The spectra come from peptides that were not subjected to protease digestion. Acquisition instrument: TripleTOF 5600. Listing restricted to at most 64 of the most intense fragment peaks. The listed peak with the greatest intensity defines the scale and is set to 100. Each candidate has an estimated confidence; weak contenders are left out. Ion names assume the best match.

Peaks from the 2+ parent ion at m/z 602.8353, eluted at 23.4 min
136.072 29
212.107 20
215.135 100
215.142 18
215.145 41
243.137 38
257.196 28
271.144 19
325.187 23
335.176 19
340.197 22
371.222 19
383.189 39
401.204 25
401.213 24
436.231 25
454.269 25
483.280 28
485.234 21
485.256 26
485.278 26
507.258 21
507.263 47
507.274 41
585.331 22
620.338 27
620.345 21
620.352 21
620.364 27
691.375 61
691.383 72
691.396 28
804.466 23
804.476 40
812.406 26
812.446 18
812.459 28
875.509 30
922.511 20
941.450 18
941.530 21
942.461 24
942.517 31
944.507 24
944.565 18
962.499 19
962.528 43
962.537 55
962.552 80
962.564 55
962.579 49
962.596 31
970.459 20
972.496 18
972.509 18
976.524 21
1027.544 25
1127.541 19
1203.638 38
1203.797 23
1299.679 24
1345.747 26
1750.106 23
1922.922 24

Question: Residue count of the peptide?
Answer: The peptide has 12 residues.

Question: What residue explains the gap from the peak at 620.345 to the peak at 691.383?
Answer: The residue mass of alanine (A) is 71.037, which matches the gap of 71.038.

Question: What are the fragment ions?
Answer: 335.176 y3 +GKM | 507.258 y5 +AT | 620.345 y6 +I | 691.383 y7 +A | 804.466 y8 +I | 875.509 y9 +A | 962.537 y10 +S | 243.137 b2 +LE | 401.204 b4 +SA | 585.331 b6 +IA | 383.189 b4-H2O | 215.142 a2

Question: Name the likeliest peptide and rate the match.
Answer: LESAIAIATGKM - high

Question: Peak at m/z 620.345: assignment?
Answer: m/z 620.345 corresponds to y6, i.e. the last 6 residues (IATGKM), charge 1+.

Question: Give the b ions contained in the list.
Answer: b2, b4 and b6.

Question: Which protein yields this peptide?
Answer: Pro-cathepsin H (CTSH, P09668), residues 150 to 161.

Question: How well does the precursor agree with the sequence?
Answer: Calculated m/z 602.8339 implies an error of +2.3 ppm.